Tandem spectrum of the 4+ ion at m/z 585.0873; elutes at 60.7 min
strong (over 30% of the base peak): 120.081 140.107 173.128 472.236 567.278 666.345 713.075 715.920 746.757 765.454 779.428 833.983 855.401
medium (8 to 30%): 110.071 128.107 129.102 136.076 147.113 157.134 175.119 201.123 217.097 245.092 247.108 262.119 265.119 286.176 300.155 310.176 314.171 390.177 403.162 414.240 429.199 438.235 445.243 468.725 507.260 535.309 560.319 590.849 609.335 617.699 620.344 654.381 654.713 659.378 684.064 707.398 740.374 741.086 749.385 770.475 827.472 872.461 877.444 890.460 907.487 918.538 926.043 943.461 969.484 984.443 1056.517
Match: VTSAQK(prop)HVLHVQLNRPNK(prop)R
Reliability: 90%
Mass error: +0.5 ppm
Share of listed intensity explained: 34%
Backbone bonds with an ion: 10 of 18
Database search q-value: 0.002
Measured neutral mass: 2336.320 Da
Order not fixed by the main ion series: A4-Q5, V11-K18
Peak identities: immonium H = 110.07; a2 = 173.13; y1 = 175.12; b2 = 201.12; y18^4 = 560.32; y9^2 = 590.85; y14^3 = 617.70; b11-17^2 = 620.34; y10^2 = 659.38; y16^3 = 684.06; y17^3 = 713.08; y11^2 = 715.92; y18^3 = 746.76; y12^2 = 765.45; y13^2 = 833.98; y14^2 = 926.04

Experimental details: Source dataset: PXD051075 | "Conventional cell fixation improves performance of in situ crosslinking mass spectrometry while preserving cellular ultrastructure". Species in the dataset: Escherichia coli and Homo sapiens. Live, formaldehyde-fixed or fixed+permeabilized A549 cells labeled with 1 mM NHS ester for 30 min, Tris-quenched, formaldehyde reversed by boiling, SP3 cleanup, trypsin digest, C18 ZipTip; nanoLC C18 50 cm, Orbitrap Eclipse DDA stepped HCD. Experimental condition: strain: A549; material: cells; treatment: 4% formaldehyde fixation; dose: 1 mM labeling reagent; time: 30 min labeling; medium: Ham's F-12K with 10% FBS. Proteins were subjected to digestion with trypsin. Acquired on Orbitrap Eclipse with HCD.